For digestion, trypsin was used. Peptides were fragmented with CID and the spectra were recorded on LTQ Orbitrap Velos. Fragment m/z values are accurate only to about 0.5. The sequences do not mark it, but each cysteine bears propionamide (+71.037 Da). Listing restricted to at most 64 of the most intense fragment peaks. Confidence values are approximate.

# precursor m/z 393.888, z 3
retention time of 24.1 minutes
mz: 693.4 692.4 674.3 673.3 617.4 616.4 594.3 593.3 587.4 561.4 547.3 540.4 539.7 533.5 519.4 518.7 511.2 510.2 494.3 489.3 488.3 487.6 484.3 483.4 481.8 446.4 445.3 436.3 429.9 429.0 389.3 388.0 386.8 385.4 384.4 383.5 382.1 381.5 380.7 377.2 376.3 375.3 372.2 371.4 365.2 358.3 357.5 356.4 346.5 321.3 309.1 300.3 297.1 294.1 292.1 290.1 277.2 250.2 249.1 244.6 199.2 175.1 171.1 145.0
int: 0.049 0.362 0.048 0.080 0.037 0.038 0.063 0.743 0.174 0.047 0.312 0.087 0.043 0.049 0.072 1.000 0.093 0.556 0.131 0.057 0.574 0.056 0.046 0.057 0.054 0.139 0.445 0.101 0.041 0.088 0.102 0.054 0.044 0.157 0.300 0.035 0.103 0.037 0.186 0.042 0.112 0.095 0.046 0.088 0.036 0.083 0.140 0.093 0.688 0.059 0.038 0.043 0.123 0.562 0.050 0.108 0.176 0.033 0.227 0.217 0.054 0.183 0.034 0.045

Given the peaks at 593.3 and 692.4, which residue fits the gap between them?
Peak-to-peak difference 99.1; matches valine (V), residue mass 99.1.

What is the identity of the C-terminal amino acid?
That is arginine (R).

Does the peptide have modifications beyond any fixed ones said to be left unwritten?
None.

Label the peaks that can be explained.
y1 at 175.1, y2 at 290.1, y3 at 389.3, y4 at 488.3, y5 at 587.4, y5(2+) at 294.1, b6 at 593.3, b6(2+) at 297.1, b7 at 692.4, b7(2+) at 346.5, b5 or b10-H2O(2+) at 494.3, y4 isotope at 489.3, b6 isotope at 594.3, b7 isotope at 693.4

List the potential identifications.
HVAEGVVVVDR - 99%

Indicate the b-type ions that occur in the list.
b6 and b7.

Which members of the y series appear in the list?
y1, y2, y3, y4 and y5.

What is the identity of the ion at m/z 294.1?
m/z: 294.1 | Ion: y5(2+) | Description: the last 5 residues (VVVDR), charge 2+